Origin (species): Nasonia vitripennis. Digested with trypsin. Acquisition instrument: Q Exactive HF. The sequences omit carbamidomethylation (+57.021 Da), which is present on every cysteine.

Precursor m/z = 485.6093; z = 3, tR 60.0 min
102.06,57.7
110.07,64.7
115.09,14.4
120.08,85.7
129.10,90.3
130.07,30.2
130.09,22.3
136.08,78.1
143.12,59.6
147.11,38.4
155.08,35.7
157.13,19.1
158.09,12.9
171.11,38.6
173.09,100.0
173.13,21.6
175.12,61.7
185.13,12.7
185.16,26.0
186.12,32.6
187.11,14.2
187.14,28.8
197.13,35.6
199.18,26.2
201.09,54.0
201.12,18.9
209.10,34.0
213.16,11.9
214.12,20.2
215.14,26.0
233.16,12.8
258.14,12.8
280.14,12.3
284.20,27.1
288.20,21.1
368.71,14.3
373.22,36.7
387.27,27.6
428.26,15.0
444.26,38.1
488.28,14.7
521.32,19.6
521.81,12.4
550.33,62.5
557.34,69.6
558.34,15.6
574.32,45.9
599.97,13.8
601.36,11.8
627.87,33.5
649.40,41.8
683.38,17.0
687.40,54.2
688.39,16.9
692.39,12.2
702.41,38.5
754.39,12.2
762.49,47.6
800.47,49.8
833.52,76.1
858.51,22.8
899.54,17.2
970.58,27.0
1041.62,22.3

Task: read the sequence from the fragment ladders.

Precursor record: m/z 485.6093 | charge 3+ | neutral mass 1453.806 Da.

From a start of water plus a proton (19.018), the y ions read from the C-terminal end:
y1 175.12: +156.10 = R
y2 288.20: +113.08 = L/I
y3 387.27: +99.07 = V
y4 550.33: +163.06 = Y
y5 649.40: +99.07 = V
y6 762.49: +113.09 = L/I
y7 833.52: +71.03 = A
y8 970.58: +137.06 = H
y9 1041.62: +71.04 = A
MH+ - last y ion: 413.19 = an unresolved gap

Partial sequence: <413.19>AHALVYVLR. Read L as L or I.

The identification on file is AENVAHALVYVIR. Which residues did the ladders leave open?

Gap 413.19 -> AENV (413.191)
The whole peptide comes to 1453.804 Da, against 1453.806 measured.

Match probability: 0.99
Annotated peaks: [(102.06, "imm. E"), (110.07, "imm. H"), (136.08, "imm. Y"), (158.09, "y1-NH3"), (173.09, "a2"), (175.12, "y1"), (201.09, "b2"), (280.14, "int AHA"), (284.20, "int ALV"), (288.20, "y2"), (387.27, "y3"), (521.32, "y9²⁺"), (550.33, "y4"), (627.87, "y11²⁺"), (649.40, "y5"), (683.38, "y12-H2O²⁺"), (692.39, "y12²⁺"), (762.49, "y6"), (833.52, "y7"), (970.58, "y8"), (1041.62, "y9")]